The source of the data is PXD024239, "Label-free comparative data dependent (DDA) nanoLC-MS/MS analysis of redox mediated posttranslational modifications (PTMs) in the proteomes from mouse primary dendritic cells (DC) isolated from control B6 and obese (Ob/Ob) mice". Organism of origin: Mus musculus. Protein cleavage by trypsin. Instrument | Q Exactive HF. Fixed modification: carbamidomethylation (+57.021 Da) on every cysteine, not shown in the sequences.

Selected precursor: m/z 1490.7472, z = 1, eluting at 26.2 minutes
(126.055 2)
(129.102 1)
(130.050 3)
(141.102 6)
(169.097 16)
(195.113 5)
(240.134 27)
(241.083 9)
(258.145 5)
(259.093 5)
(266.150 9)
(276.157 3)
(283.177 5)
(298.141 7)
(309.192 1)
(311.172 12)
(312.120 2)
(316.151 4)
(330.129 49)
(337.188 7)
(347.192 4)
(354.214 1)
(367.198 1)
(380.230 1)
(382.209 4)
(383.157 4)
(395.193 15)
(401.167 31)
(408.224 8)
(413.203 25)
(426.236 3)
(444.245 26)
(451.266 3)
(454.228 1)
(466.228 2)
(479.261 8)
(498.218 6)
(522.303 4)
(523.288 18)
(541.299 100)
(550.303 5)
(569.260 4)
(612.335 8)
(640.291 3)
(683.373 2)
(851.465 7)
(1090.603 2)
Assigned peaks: 276.157 [y2 +EK] | 347.192 [y3 +A] | 444.245 [y4 +P] | 541.299 [y5 +P] | 612.335 [y6 +A] | 683.373 [y7 +A] | 851.465 [y9 +PA] | 130.050 [b1 +(+42.01)-S] | 259.093 [b2 +E] | 330.129 [b3 +A] | 401.167 [b4 +A] | 498.218 [b5 +P] | 569.260 [b6 +A] | 640.291 [b7 +A] | 129.102 [y1-H2O] | 258.145 [y2-H2O] | 426.236 [y4-H2O] | 141.102 [int. AP-CO] | 169.097 [int. AP] | 195.113 [int. PP] | 240.134 [int. AAP] | 266.150 [int. APP] | 298.141 [int. PAE] | 311.172 [int. AAPA] | 337.188 [int. PAAP] | 395.193 [int. PPAE] | 408.224 [int. PAAPA] | 479.261 [int. PAAPAA]
Match: (+42.01)-SEAAPAAPAAAPPAEK
Estimated probability: 0.99
Molecular formula: C65H103N17O23
Mass error: -0.9 ppm
Share of listed intensity explained: 80%
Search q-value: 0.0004
Protein's organism: Mus musculus
Observed mass: 1489.740 Da
Order taken from the database: P8-A9, E15-K16